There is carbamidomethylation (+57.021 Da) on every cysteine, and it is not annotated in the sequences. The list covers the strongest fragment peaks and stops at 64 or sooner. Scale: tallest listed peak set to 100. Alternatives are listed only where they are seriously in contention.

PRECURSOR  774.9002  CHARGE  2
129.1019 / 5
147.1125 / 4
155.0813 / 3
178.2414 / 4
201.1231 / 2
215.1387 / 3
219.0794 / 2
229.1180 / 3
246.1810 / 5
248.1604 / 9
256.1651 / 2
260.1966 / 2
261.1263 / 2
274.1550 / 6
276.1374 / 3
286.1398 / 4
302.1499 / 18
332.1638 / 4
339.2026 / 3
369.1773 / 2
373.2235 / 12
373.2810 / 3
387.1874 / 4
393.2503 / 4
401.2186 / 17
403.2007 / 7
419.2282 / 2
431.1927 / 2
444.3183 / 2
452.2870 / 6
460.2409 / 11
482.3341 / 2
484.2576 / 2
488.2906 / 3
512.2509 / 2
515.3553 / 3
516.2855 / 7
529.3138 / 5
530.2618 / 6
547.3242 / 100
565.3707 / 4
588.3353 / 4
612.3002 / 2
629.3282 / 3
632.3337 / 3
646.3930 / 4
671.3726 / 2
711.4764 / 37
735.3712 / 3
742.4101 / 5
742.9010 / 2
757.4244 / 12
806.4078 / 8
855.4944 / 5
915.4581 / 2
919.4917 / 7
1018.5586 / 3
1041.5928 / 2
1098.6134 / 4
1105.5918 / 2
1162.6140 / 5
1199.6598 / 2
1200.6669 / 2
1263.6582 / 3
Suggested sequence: GDLTGSVLAM[Oxidation]KPDTK, probability 99%
Mods: oxidation on M10
Chemical formula: C65H113N17O24S
Calculated mass: 1547.7865 Da
Intensity explained: 25%
Bond coverage: 11 of 14
Precursor neutral mass: 1547.786 Da
Residues whose order the peaks leave open: G1-L3, P12-D13
Peak labels:
y1-H2O 129.10
y1 147.11
y2 248.16
b3 286.14
b4-H2O 369.18
b4 387.19
y4 460.24
y5 588.34
b7-H2O 612.30
y12²⁺ 632.33
y6-CH4SO 671.37
y6 735.37
y7-CH4SO 742.41
precursor-CH4SO²⁺ 742.90
y7 806.41
y8-CH4SO 855.49
y8 919.49
y9 1018.56
y10-CH4SO 1041.59
y11-CH4SO 1098.61
y10 1105.59
y11 1162.61
y12-CH4SO 1199.66
y12-CH4SO M+1 1200.67
y12 1263.66

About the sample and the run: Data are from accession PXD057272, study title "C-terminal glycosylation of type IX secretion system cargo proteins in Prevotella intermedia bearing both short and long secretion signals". The specimen is from Prevotella intermedia ATCC 25611 = DSM 20706. Recorded for this sample: strain: ATCC 25611; medium: brain-heart infusion and tryptic soy broth with hemin, vitamin K and cysteine; time: 24 h growth. Peptides were generated by digestion with trypsin. The spectra were recorded on Orbitrap Fusion Lumos.